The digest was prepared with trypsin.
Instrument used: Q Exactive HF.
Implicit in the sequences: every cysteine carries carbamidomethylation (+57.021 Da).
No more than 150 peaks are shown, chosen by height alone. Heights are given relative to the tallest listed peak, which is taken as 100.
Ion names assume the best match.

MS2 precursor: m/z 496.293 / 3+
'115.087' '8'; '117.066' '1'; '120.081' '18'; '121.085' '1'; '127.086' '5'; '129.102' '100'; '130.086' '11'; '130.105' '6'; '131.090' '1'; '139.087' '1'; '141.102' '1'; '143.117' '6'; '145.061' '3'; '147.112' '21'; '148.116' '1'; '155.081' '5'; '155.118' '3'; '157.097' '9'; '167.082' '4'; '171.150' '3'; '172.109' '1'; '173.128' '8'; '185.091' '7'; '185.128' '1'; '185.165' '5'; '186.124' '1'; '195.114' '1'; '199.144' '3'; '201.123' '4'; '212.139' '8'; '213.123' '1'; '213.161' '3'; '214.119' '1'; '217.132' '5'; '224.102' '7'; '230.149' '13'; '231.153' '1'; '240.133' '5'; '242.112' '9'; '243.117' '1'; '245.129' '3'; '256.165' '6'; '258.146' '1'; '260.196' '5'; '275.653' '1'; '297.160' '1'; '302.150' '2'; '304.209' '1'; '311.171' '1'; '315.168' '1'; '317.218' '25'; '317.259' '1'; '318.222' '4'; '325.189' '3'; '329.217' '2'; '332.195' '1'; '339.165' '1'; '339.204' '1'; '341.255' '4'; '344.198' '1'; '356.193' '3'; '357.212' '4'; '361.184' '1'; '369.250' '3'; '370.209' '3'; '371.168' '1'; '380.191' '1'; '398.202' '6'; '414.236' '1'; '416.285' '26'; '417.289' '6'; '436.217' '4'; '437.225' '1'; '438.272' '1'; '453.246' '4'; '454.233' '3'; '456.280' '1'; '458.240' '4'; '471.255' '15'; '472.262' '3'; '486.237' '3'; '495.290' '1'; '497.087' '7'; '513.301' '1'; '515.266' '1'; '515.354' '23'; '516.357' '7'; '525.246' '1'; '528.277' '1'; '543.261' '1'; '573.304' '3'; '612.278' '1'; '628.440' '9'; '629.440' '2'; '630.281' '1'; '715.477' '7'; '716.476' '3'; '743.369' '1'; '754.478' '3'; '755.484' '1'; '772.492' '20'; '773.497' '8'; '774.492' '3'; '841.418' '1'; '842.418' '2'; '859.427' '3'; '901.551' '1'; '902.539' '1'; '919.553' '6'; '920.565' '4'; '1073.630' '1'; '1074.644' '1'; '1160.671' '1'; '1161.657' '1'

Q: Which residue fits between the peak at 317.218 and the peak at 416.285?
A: The peaks are 99.067 apart, matching valine (V) with residue mass 99.068.

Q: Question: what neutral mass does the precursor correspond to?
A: In daltons, 1485.857, from (m/z − 1.00728) × 3.

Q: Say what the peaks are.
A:
| m/z | ion |
|---|---|
| 147.112 | y1 +K |
| 260.196 | y2 +I |
| 317.218 | y3 +G |
| 416.285 | y4 +V |
| 515.354 | y5 +V |
| 628.440 | y6 +L |
| 772.492 | y8 +GS |
| 919.553 | y9 +F |
| 1073.630 | y11 +GP |
| 1160.671 | y12 +S |
| 230.149 | b2 +TK |
| 414.236 | b4 +PS |
| 471.255 | b5 +G |
| 859.427 | b9 |
| 129.102 | y1-H2O |
| 130.086 | y1-NH3 |
| 754.478 | y8-H2O |
| 901.551 | y9-H2O |
| 902.539 | y9-NH3 |
| 212.139 | b2-H2O |
| 213.123 | b2-NH3 |
| 453.246 | b5-H2O |
| 454.233 | b5-NH3 |
| 275.653 | b6-H2O++ |
| 841.418 | b9-H2O |
| 117.066 | int. SG-CO |
| 127.086 | int. GP-CO |
| 145.061 | int. SG |
| 155.081 | int. GP |
| 157.097 | int. VG |
| 167.082 | int. PS-H2O |
| 171.150 | int. VV-CO |
| 173.128 | int. SL-CO |
| 185.091 | int. PS |
| 185.165 | int. LV-CO |
| 199.144 | int. VV |
| 201.123 | int. SL |
| 213.161 | int. LV |
| 217.132 | int. PF-CO |
| 224.102 | int. PSG-H2O |
| 240.133 | int. GSL-H2O |
| 242.112 | int. PSG |
| 245.129 | int. PF |
| 256.165 | int. VVG |
| 258.146 | int. GSL |
| 302.150 | int. GPF |
| 339.165 | int. PSGP |
| 357.212 | int. GSLV |
| 369.250 | int. LVVG |
| 370.209 | int. KPSG |
| 486.237 | int. PSGPF |
| 120.081 | imm. F |
| 121.085 | imm. F M+1 |
| 130.105 | y1-H2O M+1 |
| 131.090 | y1-NH3 M+1 |
| 148.116 | y1 M+1 |
| 231.153 | b2 M+1 |
| 243.117 | int. PSG M+1 |
| 318.222 | y3 M+1 |
| 417.289 | y4 M+1 |
| 472.262 | b5 M+1 |
| 516.357 | y5 M+1 |
| 629.440 | y6 M+1 |
| 755.484 | y8-H2O M+1 |
| 773.497 | y8 M+1 |

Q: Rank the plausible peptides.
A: TKPSGPFGSLVVGIK [0.99]

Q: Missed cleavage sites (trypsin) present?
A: Zero.

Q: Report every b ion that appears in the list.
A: b2, b4, b5 and b9.

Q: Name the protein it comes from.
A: Scol-GGT (A0A646QGC8, Hemiscolopendra marginata), residues 536 to 550; the same sequence is also encoded elsewhere (other genes: 2).

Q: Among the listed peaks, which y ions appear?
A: y1, y2, y3, y4, y5, y6, y8, y9, y11 and y12.